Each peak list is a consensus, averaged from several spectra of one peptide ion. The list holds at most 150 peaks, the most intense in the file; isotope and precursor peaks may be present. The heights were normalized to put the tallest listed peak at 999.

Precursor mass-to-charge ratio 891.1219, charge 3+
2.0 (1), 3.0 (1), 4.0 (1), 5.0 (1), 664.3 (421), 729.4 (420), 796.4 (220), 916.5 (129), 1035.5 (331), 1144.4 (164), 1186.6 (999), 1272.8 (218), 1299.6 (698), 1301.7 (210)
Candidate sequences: {"AMLQDIATLTGGTVISEEIGM[+15.9949]EL[+6.0201]EK": "tentative, 60%"}
Fragment annotation: 1186.6 is y10 | 1299.6 is y11

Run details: This sample is of Escherichia coli origin. Which fragmentation method? HCD. Fragment tolerance: 0.5 m/z.